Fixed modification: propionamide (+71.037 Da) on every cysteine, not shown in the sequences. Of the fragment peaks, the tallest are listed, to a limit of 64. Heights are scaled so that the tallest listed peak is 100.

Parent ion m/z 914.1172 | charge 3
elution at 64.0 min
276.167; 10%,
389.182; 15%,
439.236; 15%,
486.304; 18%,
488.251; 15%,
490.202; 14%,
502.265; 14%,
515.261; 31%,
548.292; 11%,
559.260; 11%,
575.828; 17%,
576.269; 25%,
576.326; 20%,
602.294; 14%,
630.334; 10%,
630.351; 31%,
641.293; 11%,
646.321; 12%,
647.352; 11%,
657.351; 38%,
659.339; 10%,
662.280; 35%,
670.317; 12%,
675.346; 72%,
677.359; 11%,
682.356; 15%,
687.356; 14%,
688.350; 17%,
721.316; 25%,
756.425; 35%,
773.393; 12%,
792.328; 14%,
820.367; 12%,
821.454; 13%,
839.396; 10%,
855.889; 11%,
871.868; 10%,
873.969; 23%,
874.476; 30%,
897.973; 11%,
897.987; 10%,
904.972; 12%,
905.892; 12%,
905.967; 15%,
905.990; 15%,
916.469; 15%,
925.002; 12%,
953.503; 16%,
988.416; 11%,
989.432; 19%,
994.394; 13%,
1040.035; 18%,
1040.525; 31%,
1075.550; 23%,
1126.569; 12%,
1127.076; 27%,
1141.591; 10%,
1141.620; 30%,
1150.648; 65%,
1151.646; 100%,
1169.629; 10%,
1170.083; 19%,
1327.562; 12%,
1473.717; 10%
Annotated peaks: {"490.202": "b5", "630.351": "y11++", "657.351": "y12-NH3++", "662.280": "b7", "821.454": "y7", "873.969": "y16++", "874.476": "y16++ 13C", "994.394": "b10", "1040.035": "y19++", "1075.550": "y20++"}
Interpretation: GDVMSTACGTPGYVAPEVLAQKPYSK (confidence 0.60)
Measured neutral mass: 2739.330 Da

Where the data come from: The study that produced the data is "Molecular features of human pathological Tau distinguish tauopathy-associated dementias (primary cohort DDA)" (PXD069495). The sample derives from Homo sapiens. Sample details: material: cerebral cortex; clinical group: chronic traumatic encephalopathy; extract: sarkosyl-insoluble fraction. Peptides were produced with trypsin as the protease. Note that the instrument was timsTOF Pro.